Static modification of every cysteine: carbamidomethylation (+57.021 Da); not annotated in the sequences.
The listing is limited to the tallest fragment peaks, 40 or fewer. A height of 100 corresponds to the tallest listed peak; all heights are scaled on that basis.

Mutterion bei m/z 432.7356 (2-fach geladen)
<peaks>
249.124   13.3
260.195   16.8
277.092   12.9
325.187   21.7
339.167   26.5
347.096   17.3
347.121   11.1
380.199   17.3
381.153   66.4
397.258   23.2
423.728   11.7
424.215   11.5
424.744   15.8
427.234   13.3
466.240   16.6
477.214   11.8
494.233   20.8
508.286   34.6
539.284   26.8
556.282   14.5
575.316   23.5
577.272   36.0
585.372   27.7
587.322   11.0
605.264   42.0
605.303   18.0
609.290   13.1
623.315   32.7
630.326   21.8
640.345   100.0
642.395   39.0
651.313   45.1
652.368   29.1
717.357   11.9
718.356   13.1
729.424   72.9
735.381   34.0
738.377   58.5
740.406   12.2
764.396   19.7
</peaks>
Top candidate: (pyro)-EINEHIK
Estimated confidence: 40%
Alternative assignments: (pyro)-EINEHLK, probability 15%
These differ only by I and L, which have the same mass.
Precursor neutral mass: 863.457 Da
Assigned peaks, taking the likeliest candidate: 260.195 is y2+, 339.167 is b3+, 381.153 is int(NEH), 397.258 is y3+, 423.728 is precursor-H2O++, 424.215 is precursor-NH3++, 508.286 is y4-H2O+, 577.272 is a5+, 605.264 is b5+, 623.315 is y5-NH3+, 640.345 is y5+, 718.356 is b6+

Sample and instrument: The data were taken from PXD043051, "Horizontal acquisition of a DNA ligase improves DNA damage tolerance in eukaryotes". The sample analysed here came from Adineta vaga. Experimental condition: material: whole animal soluble protein extract. Enzymatic digestion was performed using trypsin. Acquisition was done on timsTOF Pro.